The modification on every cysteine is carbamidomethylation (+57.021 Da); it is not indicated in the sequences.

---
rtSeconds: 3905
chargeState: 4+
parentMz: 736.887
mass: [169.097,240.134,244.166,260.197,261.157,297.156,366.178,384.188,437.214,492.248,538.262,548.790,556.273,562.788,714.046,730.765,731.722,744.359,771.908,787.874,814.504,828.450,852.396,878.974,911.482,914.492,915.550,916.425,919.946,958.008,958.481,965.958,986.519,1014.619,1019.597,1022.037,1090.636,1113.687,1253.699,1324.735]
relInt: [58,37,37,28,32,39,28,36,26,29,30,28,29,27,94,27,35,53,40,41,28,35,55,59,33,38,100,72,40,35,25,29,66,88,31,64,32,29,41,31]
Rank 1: SQRKGFCFITFDSEQVVTDLLKTPK - very likely
PTMs: only the fixed ones
Monoisotopic mass: 2943.5164 Da
Explained intensity: 33%
Bonds covered: 9 of 24
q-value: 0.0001
Stretches of unproven order: S1-I9, T10-D12, D19-T23, P24-K25
Annotated peaks: 244.166 y2 | 562.788 b9²⁺ | 744.359 b12²⁺ | 787.874 b13²⁺ | 814.504 y7 | 852.396 b14²⁺ | 915.550 y8 | 916.425 b15²⁺ | 965.958 b16²⁺ | 1014.619 y9 | 1113.687 y10

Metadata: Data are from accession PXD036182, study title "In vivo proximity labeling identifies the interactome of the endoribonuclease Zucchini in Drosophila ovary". The material is from Drosophila melanogaster. Digest: trypsin. Acquisition details: instrument Orbitrap Eclipse, fragmentation HCD.